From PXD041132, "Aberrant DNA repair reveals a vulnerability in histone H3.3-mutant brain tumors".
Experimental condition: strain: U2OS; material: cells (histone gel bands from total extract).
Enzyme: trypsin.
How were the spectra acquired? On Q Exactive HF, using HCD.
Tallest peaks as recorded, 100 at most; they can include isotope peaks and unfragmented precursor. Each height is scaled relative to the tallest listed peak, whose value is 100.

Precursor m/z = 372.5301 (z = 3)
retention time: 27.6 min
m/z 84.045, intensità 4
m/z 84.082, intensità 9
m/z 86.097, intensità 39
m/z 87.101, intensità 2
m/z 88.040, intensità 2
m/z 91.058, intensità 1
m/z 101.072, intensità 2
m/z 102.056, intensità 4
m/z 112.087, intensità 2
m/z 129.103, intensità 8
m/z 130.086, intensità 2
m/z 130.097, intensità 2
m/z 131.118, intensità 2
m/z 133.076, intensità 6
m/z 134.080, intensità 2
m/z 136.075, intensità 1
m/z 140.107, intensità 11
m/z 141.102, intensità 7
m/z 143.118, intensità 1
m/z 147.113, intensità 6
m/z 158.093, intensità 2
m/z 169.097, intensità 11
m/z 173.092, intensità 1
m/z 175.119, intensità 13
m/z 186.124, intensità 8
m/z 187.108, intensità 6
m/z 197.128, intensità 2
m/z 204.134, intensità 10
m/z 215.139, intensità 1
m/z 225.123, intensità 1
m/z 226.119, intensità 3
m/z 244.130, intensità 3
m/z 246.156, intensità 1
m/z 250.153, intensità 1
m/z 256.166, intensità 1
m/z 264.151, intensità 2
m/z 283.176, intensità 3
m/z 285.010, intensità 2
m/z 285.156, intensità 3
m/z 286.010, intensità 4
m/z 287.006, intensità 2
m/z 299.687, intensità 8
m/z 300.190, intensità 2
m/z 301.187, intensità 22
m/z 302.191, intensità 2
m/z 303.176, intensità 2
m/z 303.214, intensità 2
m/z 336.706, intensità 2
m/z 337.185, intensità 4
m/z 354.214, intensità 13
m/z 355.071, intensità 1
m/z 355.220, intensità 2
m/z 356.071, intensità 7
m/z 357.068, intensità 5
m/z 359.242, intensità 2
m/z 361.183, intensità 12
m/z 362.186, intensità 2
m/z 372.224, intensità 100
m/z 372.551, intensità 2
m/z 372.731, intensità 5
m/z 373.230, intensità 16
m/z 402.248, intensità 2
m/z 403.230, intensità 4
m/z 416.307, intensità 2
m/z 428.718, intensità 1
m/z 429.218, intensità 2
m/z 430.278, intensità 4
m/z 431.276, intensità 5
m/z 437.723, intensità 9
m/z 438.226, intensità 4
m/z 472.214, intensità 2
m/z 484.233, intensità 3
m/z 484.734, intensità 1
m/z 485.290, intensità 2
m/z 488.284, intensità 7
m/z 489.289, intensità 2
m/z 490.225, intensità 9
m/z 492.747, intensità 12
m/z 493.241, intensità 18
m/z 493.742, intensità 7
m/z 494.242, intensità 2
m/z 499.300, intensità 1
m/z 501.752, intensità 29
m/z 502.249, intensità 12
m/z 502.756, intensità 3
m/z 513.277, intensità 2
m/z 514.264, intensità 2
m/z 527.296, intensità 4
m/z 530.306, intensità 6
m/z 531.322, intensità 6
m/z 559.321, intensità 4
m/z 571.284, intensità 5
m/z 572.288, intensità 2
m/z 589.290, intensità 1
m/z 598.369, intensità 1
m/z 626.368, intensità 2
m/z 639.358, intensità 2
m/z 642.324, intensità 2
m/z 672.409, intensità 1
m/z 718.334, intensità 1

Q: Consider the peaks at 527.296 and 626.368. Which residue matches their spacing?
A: Between the peaks lies a gap of 99.072, matching valine (V), for which the residue mass is 99.068.

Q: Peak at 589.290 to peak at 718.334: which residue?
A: It works out to 129.044, which fits glutamate (E) (residue mass 129.043).

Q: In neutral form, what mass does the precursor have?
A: Evaluating 3 × (m/z − 1.00728) gives 1114.568 Da.

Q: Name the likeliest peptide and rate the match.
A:
1. LQREVEGER: very high, 99%

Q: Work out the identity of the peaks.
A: immonium E-H2O 84.045 | immonium L/I 86.097 | immonium L/I+i 87.101 | immonium Q 101.072 | immonium E 102.056 | immonium R-NH3 112.087 | y1-NH3 158.093 | y1 175.119 | b2-NH3 225.123 | b4²⁺ 264.151 | y3 361.183 | y3+i 362.186 | y7-H2O²⁺ 428.718 | y7-NH3²⁺ 429.218 | y7²⁺ 437.723 | y7²⁺+i 438.226 | y4-H2O 472.214 | y4 490.225 | y8-H2O²⁺ 492.747 | y8-NH3²⁺ 493.241 | y8-NH3²⁺+i 493.742 | y8-NH3²⁺+2i 494.242 | a4 499.300 | y8²⁺ 501.752 | y8²⁺+i 502.249 | QREV internal 513.277 | REVE internal 514.264 | b4 527.296 | y5-H2O 571.284 | y5-H2O+i 572.288 | y5 589.290 | a5 598.369 | b5 626.368 | y6 718.334